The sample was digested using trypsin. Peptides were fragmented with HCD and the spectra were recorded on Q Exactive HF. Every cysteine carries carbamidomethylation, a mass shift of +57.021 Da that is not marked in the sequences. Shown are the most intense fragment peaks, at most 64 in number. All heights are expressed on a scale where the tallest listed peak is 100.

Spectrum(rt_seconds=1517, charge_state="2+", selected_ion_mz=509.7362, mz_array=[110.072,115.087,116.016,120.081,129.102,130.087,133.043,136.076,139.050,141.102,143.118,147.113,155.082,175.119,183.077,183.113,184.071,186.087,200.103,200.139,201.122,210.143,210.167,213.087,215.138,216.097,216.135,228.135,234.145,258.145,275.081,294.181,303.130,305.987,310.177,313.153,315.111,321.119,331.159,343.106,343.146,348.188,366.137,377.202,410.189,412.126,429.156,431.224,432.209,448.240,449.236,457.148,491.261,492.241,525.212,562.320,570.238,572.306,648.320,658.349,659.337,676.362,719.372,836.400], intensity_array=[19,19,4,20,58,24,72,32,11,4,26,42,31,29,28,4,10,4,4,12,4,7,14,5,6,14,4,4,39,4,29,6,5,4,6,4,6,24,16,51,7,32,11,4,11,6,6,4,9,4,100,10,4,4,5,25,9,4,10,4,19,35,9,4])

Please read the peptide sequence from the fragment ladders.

A precursor at m/z 509.7362 with charge 2+ means a neutral mass of 1017.458 Da.

Stepping through the y ions from the C-terminus, beginning from water plus a proton (19.018):
y1 147.113: +128.095 = K
y2 234.145: +87.032 = S
y3 348.188: +114.043 = N
y4 449.236: +101.048 = T
y5 562.320: +113.084 = L/I
y6 676.362: +114.042 = N
y7 836.400: +160.038 = C(+57.02)
Subtract the last y ion from the whole peptide (MH+): 182.07 = an unassigned stretch

With a proton (1.007) as the starting point, the b ladder from the N-terminus reads:
b(n) 183.077: +182.070 = an unassigned stretch
b(n) 343.106: +160.029 = C(+57.02)
b(n) 457.148: +114.042 = N
b(n) 570.238: +113.090 = L/I

That gives [182.070 Da]CNLTNSK; these steps do not settle the rest. Leu and Ile weigh the same, so both are written L.

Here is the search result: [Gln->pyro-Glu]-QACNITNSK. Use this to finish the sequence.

The gap of 182.070 is [Gln->pyro-Glu]-QA, calculated 182.069.
Calculated mass 1017.455 Da; observed 1017.458 Da.

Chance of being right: 0.99
Assigned peaks: y1 (147.113), y2 (234.145), y3 (348.188), y4 (449.236), y5 (562.320), y6 (676.362), y7 (836.400), b2 (183.077), b3 (343.106), b4 (457.148), b5 (570.238), y1-H2O (129.102), y1-NH3 (130.087), y2-H2O (216.135), y3-NH3 (331.159), y4-H2O (431.224), y4-NH3 (432.209), y6-H2O (658.349), y6-NH3 (659.337), y7-NH3++ (410.189), a2 (155.082), a3 (315.111), a4 (429.156), int NI-CO (200.139), int IT (215.138), int TN (216.097), int NI (228.135), int CN (275.081), int TNS (303.130), imm C(cam) (133.043)